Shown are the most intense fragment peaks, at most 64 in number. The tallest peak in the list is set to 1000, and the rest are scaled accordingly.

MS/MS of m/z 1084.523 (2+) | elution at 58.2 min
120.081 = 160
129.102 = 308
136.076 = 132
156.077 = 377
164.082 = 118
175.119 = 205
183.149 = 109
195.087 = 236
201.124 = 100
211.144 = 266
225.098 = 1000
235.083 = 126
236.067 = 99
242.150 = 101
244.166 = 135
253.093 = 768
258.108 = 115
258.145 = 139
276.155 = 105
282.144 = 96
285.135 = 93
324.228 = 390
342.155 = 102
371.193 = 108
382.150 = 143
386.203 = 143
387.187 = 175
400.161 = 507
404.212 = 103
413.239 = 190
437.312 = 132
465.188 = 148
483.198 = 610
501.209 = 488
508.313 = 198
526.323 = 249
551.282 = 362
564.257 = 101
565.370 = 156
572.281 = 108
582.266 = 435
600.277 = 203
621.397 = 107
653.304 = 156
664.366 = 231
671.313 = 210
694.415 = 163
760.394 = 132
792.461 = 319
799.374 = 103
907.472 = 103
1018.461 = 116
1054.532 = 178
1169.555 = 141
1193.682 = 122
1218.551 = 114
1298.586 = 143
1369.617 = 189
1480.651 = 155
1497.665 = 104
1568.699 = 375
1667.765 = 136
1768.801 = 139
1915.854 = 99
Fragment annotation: y2 = 276.16, y3 = 404.21, y4 = 551.28, y5 = 664.37, y6 = 792.46, b2 = 253.09, b3 = 400.16, b4 = 501.21, b5 = 600.28, b6 = 671.31, b7 = 799.37, y1-H2O = 129.10, y2-H2O = 258.15, y3-H2O = 386.20, y3-NH3 = 387.19, b2-H2O = 235.08, b2-NH3 = 236.07, b3-H2O = 382.15, b4-H2O = 483.20, b5-H2O = 582.27, b6-H2O = 653.30, a2 = 225.10, a5 = 572.28, internal-TV = 201.12, internal-QE = 258.11, internal-HF = 285.14, imm. F = 120.08
Putative peptide: N[+0.9840]HFTVAQAEDFDKLFQEK, 0.99
Taxon: Homo sapiens
Neutral mass: 2167.031 Da
Order taken from the database: N1-H2, A8-D12, E17-K18

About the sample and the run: The biological source of the sample is Homo sapiens. Conditions of this sample: clinical group: histologically normal; time: fetal; material: liver; extract: basic reversed-phase peptide fractionation; method: basic reversed-phase fractionation, LTQ Orbitrap Elite; fraction: 14. The peptides come from proteins digested with trypsin. The method of fragmentation was HCD.